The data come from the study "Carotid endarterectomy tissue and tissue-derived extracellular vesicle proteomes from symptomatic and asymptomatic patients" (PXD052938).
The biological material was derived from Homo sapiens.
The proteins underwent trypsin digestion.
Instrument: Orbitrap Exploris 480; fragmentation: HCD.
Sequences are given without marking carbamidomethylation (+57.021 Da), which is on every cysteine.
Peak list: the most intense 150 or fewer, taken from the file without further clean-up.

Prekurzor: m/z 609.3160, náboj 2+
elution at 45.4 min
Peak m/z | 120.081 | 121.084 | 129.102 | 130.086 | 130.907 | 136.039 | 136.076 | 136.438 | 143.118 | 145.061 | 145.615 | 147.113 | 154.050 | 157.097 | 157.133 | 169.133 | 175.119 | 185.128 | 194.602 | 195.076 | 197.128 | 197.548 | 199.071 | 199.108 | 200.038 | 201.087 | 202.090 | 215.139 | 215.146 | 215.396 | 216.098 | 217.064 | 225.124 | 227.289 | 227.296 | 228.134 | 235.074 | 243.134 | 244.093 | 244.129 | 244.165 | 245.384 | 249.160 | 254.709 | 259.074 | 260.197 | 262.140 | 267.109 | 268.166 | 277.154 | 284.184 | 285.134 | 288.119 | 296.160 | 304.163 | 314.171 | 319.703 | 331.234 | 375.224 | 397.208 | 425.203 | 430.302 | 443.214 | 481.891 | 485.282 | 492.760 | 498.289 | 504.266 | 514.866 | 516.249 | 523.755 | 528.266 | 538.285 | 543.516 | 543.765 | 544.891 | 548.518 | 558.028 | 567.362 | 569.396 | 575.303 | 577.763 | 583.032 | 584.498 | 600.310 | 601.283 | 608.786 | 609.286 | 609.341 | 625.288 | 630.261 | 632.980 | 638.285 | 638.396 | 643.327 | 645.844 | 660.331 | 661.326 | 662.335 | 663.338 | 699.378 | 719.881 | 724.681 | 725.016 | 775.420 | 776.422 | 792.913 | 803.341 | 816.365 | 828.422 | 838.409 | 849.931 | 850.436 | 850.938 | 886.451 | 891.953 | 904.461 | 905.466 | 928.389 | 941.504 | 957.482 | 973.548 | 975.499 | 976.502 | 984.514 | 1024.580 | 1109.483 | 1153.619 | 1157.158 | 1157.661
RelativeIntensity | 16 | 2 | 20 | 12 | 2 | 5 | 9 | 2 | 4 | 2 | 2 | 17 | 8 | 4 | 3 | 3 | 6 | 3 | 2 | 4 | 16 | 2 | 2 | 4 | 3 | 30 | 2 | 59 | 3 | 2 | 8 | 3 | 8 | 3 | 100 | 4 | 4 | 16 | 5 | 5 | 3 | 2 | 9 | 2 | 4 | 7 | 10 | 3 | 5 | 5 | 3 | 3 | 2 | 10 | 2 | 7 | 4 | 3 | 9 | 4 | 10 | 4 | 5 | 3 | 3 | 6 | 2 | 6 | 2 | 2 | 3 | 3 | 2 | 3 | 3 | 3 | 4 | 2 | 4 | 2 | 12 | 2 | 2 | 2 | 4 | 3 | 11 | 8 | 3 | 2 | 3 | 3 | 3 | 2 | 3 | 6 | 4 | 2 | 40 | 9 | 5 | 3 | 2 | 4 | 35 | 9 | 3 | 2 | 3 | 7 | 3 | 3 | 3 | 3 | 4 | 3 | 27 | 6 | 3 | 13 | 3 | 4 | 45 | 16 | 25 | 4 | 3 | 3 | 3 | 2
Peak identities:
y(1)-H2O: 129.102
y(1)-NH3: 130.086
y(1): 147.113
internal LA-CO: 157.133
internal LA: 185.128
internal AE: 201.087
internal AE isotope: 202.090
a(2): 215.139
b(2)-H2O: 225.124
b(2): 243.134
y(2)-H2O: 244.129
y(2): 262.140
internal SAE: 288.119
b(3)-H2O: 296.160
b(3): 314.171
y(3): 375.224
b(4)-H2O: 425.203
b(4): 443.214
y(4): 504.266
b(5)-H2O: 538.285
y(5): 575.303
precursor-H2O++: 600.310
b(6): 643.327
y(6): 662.335
y(6) isotope: 663.338
y(7): 775.420
y(7) isotope: 776.422
y(8)-H2O: 886.451
y(8): 904.461
y(8) isotope: 905.466
y(9)-H2O: 957.482
y(9): 975.499
y(9) isotope: 976.502
ID: ELAELSAELDK
Estimated confidence: 99%
Molecular formula: C52H88N12O21
Cleavages seen: 9 of 10
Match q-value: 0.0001
Neutral mass: 1216.617 Da
Residues whose order the peaks leave open: E1-L2
Looks chimeric with: SGVQM[Oxidation]NTNFFHESGLEAHVALK, charge 4, m/z 608.80; its peaks: b(2) 145.061, y(2) 260.197, y(3) 331.234, y(4) 430.302, y(5) 567.362, y(6) 638.396, y(10) 1024.580, y(11) 1153.619